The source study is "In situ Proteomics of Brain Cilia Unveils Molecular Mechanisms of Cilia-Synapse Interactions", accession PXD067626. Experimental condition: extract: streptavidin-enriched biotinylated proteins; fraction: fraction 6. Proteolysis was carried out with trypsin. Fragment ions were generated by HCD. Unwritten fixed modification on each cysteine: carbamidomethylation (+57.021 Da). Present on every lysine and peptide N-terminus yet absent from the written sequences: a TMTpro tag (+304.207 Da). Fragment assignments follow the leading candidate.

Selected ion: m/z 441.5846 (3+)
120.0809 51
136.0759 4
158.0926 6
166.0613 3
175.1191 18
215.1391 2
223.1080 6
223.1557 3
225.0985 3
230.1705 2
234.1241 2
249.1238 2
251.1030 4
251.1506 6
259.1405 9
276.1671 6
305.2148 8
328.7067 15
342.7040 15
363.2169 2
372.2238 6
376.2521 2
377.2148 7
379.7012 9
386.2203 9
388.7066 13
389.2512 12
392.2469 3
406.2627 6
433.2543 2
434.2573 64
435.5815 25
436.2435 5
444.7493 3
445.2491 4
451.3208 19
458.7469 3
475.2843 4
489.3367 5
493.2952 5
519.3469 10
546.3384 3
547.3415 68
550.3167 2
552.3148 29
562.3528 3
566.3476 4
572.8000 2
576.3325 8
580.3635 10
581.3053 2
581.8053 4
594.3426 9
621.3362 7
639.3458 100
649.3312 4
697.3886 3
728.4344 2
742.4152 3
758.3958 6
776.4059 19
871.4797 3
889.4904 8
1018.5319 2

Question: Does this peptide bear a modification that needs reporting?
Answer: None.

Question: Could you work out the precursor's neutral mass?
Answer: Neutral mass: 1321.732 Da; formula: (m/z − 1.00728) × 3.

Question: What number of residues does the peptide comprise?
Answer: 8 residues long.

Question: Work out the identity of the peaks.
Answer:
175.1191	y1
276.1671	y2
389.2512	y3
552.3148	y4
639.3458	y5
776.4059	y6
388.7066	y6^2+
889.4904	y7
445.2491	y7^2+
434.2573	b1
547.3415	b2
342.7040	b3^2+
386.2203	b4^2+
158.0926	y1-NH3
259.1405	y2-NH3
372.2238	y3-NH3
621.3362	y5-H2O
758.3958	y6-H2O
379.7012	y6-H2O^2+
871.4797	y7-H2O
436.2435	y7-H2O^2+
377.2148	b4-H2O^2+
458.7469	b5-H2O^2+
406.2627	a1
519.3469	a2
435.5815	precursor-H2O^3+
215.1391	internal LT
223.1080	internal SY-CO
223.1557	internal LH-CO
225.0985	internal HS
251.1030	internal SY
251.1506	internal LH
136.0759	imm(Y)
305.2148	intact tag

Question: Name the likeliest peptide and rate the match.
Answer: ELHSYLTR
Posterior probability: 99%